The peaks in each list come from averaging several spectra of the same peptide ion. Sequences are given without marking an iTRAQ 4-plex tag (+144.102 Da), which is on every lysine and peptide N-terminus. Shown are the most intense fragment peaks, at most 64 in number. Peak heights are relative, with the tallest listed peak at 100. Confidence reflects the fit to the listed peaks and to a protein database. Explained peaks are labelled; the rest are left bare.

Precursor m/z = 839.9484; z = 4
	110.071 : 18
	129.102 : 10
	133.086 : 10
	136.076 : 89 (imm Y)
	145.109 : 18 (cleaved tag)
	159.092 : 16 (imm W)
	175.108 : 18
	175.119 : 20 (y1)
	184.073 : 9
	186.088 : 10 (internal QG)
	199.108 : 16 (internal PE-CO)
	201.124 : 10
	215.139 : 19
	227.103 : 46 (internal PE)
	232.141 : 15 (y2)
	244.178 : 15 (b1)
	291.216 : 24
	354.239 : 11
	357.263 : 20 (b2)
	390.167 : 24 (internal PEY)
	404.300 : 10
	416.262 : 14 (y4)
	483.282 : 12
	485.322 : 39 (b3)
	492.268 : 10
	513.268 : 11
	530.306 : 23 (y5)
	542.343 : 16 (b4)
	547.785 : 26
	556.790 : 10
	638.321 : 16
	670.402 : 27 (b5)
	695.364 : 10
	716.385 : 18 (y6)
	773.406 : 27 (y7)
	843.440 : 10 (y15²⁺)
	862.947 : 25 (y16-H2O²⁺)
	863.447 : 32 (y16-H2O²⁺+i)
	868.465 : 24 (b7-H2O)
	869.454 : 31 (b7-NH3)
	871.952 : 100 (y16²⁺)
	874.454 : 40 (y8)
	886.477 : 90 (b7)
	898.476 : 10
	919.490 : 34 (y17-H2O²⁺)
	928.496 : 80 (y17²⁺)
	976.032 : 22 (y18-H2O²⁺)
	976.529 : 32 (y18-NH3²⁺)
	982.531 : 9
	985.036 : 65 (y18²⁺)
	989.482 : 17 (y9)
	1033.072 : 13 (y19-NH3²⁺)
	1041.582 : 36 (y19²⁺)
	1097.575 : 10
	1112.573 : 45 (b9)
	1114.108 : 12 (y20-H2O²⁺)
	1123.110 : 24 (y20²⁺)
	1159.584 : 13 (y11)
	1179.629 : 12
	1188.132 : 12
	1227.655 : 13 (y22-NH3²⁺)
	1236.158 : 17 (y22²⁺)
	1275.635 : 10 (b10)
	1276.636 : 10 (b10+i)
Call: VIQGQTDPEYLLLGQRLEGLDTGWNALGR, probability 0.99
Mods: only the fixed ones
Molecular formula: C146[13C]3H238N41[15N]O46
Calculated mass: 3355.7646 Da
Cleavages seen: 21 of 28

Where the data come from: Derived from Plasmodium falciparum. MS2 fragmentation method: HCD.